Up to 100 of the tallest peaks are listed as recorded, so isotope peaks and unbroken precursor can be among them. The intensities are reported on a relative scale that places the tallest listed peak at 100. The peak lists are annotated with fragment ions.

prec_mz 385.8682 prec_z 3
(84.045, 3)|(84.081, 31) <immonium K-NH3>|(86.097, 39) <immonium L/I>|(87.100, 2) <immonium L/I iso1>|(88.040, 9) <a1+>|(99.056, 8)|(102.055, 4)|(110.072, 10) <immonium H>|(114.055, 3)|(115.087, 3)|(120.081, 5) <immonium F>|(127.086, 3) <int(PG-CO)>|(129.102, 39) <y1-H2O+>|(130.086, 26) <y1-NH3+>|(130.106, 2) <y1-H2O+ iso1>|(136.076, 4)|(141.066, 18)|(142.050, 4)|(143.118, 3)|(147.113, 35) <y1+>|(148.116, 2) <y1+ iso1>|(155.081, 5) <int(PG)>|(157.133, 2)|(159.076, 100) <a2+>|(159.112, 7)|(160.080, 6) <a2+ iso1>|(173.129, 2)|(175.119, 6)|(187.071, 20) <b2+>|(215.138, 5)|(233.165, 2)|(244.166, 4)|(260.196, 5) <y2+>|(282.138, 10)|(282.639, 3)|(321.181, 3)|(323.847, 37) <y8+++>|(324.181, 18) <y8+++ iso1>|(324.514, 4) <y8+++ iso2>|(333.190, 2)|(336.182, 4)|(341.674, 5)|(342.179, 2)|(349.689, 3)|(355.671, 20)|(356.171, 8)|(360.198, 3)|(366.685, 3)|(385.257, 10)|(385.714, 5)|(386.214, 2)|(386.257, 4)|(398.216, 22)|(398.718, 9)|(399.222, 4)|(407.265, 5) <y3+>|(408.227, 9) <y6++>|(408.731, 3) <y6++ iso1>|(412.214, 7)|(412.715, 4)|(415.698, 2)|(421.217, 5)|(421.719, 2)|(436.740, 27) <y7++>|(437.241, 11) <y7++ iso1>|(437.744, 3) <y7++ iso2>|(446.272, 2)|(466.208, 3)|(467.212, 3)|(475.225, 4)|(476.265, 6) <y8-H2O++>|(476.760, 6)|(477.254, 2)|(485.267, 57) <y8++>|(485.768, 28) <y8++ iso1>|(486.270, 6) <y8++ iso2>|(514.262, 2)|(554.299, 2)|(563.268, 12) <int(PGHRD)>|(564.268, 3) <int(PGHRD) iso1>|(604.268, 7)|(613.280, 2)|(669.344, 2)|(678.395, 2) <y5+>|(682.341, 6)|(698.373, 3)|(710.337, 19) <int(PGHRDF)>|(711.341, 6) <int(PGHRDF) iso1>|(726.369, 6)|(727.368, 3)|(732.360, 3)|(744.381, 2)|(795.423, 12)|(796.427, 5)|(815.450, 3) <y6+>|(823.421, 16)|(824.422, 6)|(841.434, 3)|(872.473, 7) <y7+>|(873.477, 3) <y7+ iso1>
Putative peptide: DAPGHRDFIK, 0.99
Chemical formula: C51H78N16O15
Monoisotopic mass: 1154.5833 Da
Error: -0.4 ppm
Share of listed intensity explained: 65%
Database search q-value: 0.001

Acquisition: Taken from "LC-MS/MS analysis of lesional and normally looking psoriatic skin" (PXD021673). Taxonomy: Homo sapiens. Conditions of this sample: material: healthy skin; clinical group: healthy volunteer. Protease used: trypsin. The instrument in this experiment was Q Exactive; ions were fragmented by HCD.